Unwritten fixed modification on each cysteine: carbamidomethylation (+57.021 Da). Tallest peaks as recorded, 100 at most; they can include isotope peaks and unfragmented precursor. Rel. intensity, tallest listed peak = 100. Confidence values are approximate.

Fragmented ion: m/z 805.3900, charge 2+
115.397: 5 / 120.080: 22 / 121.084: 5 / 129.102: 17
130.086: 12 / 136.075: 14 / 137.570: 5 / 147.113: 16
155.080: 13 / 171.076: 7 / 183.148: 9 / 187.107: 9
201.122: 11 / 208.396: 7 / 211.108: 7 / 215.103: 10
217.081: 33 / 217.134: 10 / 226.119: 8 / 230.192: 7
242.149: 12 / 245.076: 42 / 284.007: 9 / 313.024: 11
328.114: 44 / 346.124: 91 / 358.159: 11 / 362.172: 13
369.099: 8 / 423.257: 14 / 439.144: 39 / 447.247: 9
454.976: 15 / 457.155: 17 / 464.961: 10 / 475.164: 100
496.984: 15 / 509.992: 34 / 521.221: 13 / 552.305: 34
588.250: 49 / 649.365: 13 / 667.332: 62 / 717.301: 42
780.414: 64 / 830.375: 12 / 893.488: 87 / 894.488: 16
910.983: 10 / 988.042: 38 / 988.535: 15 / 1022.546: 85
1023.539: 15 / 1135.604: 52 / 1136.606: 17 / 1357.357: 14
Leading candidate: (ac)-STDELEIIDEYIK
How sure: very likely
Molecular formula: C71H112N14O28 | Error: -7.2 ppm | Share of listed intensity explained: 70% | Protein: Transcription factor RelB (RELB, Q01201) | Measured neutral mass: 1608.765 Da | Order not fixed by the main ion series: S1-D3, Y11-I12
Annotation: b4 475.164 | b3 346.124 | y7 893.488 | y8 1022.546 | y6 780.414 | y5 667.332 | y9 1135.604 | b5 588.250 | b3-H2O 328.114 | b6 717.301 | int. DE 245.076 | y4 552.305 | int. TD 217.081 | b4-H2O 457.155 | y9 13C 1136.606 | y1-H2O 129.102 | y7 13C 894.488 | y1 147.113 | y3 423.257 | imm Y 136.075 | int. IDEY 521.221 | y1-NH3 130.086 | b7 830.375 | int. DEL 358.159 | y7²⁺ 447.247

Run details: Sample source (organism): Homo sapiens. Cleaved with trypsin. Peptides were fragmented with HCD.